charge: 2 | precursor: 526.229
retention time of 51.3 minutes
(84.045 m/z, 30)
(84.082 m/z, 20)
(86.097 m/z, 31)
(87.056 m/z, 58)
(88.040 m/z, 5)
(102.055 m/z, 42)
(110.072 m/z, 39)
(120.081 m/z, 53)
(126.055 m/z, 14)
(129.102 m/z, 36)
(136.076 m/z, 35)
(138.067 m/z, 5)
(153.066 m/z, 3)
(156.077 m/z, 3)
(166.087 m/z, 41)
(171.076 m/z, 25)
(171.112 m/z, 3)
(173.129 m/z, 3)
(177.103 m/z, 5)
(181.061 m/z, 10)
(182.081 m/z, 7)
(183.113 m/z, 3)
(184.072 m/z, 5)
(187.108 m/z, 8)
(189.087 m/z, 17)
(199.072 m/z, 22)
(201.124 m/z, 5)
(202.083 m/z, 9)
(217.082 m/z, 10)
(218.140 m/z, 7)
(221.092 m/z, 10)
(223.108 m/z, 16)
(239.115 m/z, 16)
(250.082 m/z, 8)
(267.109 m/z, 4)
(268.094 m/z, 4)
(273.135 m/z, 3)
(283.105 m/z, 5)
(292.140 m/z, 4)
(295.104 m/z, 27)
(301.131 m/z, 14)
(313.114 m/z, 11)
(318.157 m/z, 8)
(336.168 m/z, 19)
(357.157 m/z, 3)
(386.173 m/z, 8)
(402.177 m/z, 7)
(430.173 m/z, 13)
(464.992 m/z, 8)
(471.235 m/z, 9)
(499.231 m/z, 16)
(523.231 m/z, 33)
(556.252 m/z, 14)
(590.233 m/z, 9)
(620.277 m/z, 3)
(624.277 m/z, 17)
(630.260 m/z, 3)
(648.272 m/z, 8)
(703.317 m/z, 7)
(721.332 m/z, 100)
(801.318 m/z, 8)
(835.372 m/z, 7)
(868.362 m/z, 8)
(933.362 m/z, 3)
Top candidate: ESNPTHYGF (confidence 0.99)
Formula: C47H62N12O16
Calculated monoisotopic mass: 1050.4407 Da
Bond coverage: 7 of 8
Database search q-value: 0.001
Taxon: Homo sapiens
Neutral mass: 1050.443 Da
Ion assignments:
y1+	166.087
y2+	223.108
y3+	386.173
y4+	523.231
y5+	624.277
y6+	721.332
y7+	835.372
b2+	217.082
y6-H2O+	703.317
b2-H2O+	199.072
b3-H2O+	313.114
b6-H2O+	648.272
b8-H2O+	868.362
a1+	102.055
a2+	189.087
int. SN-H2O	184.072
int. SN	202.083
int. YG	221.092
int. TH	239.115
int. HY-CO	273.135
int. HY	301.131
int. PTH-H2O	318.157
int. PTH	336.168
int. THY	402.177
int. PTHY	499.231
int. PTHYG	556.252
imm(E-H2O)	84.045
imm(N)	87.056
imm(H)	110.072
imm(F)	120.081
imm(Y)	136.076

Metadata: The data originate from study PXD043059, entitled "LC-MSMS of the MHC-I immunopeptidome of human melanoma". Source organism: Homo sapiens. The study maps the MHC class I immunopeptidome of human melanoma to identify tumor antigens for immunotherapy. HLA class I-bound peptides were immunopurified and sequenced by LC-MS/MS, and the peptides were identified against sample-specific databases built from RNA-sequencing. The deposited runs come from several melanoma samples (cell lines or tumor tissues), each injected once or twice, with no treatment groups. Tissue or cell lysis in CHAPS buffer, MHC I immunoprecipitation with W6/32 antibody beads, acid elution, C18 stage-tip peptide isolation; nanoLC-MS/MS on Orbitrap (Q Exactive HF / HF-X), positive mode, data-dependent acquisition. Conditions of this sample: extract: MHC class I immunoprecipitated peptides. The spectra come from peptides that were not subjected to protease digestion.